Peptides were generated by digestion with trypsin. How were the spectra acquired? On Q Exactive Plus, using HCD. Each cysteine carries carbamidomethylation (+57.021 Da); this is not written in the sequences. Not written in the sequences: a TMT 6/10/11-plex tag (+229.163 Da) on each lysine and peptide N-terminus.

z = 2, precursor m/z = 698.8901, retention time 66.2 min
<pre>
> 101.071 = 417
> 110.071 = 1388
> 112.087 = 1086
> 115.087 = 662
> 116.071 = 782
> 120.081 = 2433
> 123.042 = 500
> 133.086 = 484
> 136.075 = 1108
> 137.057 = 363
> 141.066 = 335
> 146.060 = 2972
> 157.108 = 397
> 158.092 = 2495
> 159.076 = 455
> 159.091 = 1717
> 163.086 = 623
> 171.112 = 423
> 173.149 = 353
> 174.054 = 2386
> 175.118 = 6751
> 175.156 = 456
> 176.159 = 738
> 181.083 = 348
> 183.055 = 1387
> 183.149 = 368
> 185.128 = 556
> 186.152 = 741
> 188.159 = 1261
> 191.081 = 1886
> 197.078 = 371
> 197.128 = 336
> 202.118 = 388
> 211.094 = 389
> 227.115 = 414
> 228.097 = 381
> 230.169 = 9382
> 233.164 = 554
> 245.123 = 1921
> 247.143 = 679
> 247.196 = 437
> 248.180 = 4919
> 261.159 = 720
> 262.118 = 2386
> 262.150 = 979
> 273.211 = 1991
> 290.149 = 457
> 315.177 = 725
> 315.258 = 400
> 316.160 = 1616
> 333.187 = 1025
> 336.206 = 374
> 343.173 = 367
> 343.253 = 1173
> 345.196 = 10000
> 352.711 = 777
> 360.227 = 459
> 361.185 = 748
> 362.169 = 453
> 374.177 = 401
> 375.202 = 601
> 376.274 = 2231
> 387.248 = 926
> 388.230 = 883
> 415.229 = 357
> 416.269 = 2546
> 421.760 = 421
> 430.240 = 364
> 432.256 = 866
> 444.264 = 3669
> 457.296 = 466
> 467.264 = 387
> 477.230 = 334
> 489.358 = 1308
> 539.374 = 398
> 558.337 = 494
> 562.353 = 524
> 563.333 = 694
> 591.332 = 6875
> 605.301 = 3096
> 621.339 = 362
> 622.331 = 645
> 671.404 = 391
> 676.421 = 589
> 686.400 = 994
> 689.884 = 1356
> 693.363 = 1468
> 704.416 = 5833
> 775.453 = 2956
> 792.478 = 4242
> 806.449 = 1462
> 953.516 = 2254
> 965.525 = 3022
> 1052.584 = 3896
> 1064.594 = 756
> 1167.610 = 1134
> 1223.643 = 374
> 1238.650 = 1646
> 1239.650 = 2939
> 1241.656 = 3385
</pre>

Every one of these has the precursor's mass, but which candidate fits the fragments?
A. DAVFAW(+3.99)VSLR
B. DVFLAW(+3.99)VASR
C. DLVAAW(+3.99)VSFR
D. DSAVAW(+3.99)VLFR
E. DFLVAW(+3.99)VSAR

B, which is DVFLAW(+3.99)VASR. Matched b and y fragment ions: 3 for A, 16 for B, 3 for C, 3 for D and 11 for E.

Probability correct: 0.90
Fragment assignments: b1 (345.196), intact tag (230.169), b3 (591.332), y1 (175.118), b4 (704.416), y9 (1052.584), b2 (444.264), y5-NH3 (605.301), b6 (965.525), b5 (775.453), a2 (416.269), y1-NH3 (158.092), imm. F (120.081), int(AW(+3.99)) (262.118), y8 (953.516), y2-NH3 (245.123), imm. W (159.091), y3-NH3 (316.160), y6 (693.363), y7 (806.449), prec-H2O²⁺ (689.884), imm. R-NH3 (112.087), y3 (333.187), b4-H2O (686.400), y2 (262.150), y4 (432.256), b7 (1064.594), int(AW(+3.99)V) (361.185), y3-H2O (315.177), int(FL) (261.159), a3 (563.333), int(VF) (247.143), y5 (622.331), int(LAW(+3.99)) (375.202), a4 (676.421), int(LA) (185.128), int(FL-CO) (233.164), int(VFL) (360.227), int(W(+3.99)V) (290.149), int(AS) (159.076), int(VA) (171.112), y1-H2O (157.108), y4-NH3 (415.229), int(AS-H2O) (141.066)